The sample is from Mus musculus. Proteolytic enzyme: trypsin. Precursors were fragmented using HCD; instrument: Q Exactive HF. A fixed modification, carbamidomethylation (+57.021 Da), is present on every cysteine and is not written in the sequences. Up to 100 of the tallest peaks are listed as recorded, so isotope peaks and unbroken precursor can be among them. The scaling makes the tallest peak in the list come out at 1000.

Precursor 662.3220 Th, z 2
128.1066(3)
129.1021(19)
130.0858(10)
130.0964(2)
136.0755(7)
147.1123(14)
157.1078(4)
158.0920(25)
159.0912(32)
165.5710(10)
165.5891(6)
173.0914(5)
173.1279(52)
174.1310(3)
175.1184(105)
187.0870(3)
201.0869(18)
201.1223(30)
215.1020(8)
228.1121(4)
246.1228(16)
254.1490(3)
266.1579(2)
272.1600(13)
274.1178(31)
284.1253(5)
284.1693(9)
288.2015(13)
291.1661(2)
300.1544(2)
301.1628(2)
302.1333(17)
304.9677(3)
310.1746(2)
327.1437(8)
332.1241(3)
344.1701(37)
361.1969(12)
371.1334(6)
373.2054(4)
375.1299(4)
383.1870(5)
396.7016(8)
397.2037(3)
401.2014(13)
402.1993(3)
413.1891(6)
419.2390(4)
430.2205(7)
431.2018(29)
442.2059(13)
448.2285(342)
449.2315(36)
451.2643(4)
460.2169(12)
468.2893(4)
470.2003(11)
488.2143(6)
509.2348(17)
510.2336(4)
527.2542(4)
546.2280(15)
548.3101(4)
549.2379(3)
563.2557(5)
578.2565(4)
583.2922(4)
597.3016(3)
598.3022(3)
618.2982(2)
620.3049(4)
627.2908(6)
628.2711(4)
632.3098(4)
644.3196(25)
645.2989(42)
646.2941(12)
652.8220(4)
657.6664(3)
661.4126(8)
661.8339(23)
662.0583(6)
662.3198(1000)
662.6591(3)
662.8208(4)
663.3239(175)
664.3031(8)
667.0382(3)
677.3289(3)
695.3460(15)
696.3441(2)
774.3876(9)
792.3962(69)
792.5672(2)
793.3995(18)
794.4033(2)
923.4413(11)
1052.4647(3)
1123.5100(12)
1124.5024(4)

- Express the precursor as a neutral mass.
  1322.629 Da, obtained as 2 × (m/z − 1.00728).

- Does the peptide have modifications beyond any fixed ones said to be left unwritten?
  No reportable modification.

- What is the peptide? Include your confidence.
  TVAEMPPAQDHK (0.90)

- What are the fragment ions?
  prec 2+ (662.32), y_7 (792.40), a_2 (173.13), b_2 (201.12), y_1-H2O (129.10), y_7 isotope (793.40), internal-PPAQD (509.23), y_6 (695.35), y_1 (147.11), b_4 (401.20), b_3 (272.16), internal-PPAQDH (646.29), y_10 (1123.51), y_8 (923.44), y_1-NH3 (130.09), y_2 (284.17), y_7-H2O (774.39), y_7 2+ (396.70), b_4-H2O (383.19), a_4 (373.21), prec 2+ isotope (662.82), internal-PPAQD isotope (510.23), y_4 (527.25), b_3-H2O (254.15), y_7 2+ isotope (397.20), y_6-H2O (677.33), internal-PAQDH (549.24), a_2 isotope (174.13), internal-AEM (332.12), y_2-H2O (266.16), y_6 isotope (696.34), internal-VAE (300.15), y_7 2nd isotope (794.40)

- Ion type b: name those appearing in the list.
  b2, b3 and b4.

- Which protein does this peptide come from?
  Trifunctional purine biosynthetic protein adenosine-3 (Gart, Q64737), residues 208 to 219.